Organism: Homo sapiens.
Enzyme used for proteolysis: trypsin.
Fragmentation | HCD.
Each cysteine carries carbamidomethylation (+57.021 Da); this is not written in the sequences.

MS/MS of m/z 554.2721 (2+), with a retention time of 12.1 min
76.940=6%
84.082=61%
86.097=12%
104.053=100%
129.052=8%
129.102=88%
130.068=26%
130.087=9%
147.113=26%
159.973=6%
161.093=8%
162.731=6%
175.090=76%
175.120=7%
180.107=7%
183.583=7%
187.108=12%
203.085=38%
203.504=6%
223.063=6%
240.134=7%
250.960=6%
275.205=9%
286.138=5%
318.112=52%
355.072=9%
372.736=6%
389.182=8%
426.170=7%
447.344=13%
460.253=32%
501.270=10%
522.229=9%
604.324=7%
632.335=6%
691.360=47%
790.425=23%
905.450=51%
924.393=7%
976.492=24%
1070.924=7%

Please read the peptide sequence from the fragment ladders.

Precursor m/z = 554.2721, charge = 2+, neutral mass = 1106.530 Da.

Stepping through the y ions from the C-terminus, beginning from water plus a proton (19.018):
y1 147.113: +128.095 = K
y2 275.205: +128.092 = K
y? 604.324: +329.119 = a gap, not read here
y? 691.360: +87.036 = S
y? 790.425: +99.065 = V
y? 905.450: +115.025 = D
y? 976.492: +71.042 = A
The gap from the last y ion to the whole peptide (MH+) is 131.04, which corresponds to M

For the b series, read from the N-terminus and start from a proton (1.007):
b2 203.085: +202.078 = a mass that would fit A + M, or D + S, or T + T
b3 318.112: +115.027 = D

The steps fix MADVS[329.119]KK, where a mass stands for residues that they leave open.

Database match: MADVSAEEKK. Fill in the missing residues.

- AEE: calculated 329.122, observed 329.119
Its calculated mass is 1106.528 Da, and the precursor gives 1106.530.

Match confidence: 99%
Annotation: {"imm K-NH3": 84.082, "imm M": 104.053, "y1-H2O": 129.102, "y1-NH3": 130.087, "y1": 147.113, "a2": 175.090, "internal VS": 187.108, "b2": 203.085, "y2": 275.205, "internal ADV": 286.138, "b3": 318.112, "y5": 604.324, "y6": 691.360, "y7": 790.425, "y8": 905.450, "y9": 976.492}